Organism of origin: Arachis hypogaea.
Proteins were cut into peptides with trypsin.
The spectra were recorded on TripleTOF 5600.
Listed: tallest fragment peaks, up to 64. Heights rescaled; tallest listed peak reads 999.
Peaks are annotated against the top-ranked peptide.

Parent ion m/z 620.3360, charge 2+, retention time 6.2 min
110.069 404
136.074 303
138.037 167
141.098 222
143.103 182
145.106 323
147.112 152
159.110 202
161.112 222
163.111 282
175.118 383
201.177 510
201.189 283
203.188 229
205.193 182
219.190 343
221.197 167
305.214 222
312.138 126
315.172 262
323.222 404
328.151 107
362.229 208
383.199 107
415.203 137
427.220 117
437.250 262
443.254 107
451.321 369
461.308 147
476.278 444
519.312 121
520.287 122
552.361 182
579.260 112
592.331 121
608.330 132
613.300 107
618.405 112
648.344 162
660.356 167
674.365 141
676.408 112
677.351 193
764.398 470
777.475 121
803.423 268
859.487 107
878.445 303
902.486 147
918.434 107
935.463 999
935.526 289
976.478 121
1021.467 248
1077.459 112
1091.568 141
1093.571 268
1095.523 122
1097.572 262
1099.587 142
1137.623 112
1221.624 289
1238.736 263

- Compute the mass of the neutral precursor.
  1238.657 Da, which is the difference m/z − 1.00728 multiplied by 2.

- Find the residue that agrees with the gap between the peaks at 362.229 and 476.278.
  A residue mass of 114.043, that of asparagine (N), matches the observed gap of 114.049.

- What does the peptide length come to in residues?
  The peptide is 8 residues long.

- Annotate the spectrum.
  y1 = 175.118, y3 = 437.250, y6 = 764.398, y7 = 878.445, b1 = 362.229, b2 = 476.278, b4 = 674.365, b5 = 803.423, b6 = 902.486, internal-PTE = 328.151, internal-PTEV = 427.220, immonium Y = 136.074, intact tag = 305.214

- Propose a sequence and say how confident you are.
  [iTRAQ8plex]-GNPTEVYR
Confidence: confident
Other contenders: none found

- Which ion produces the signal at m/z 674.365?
  m/z 674.365 is identified as b4, representing the first 4 residues (GNPT), charge 1+.

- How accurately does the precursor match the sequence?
  Against the calculated m/z of 620.3354, the error is +1.0 ppm.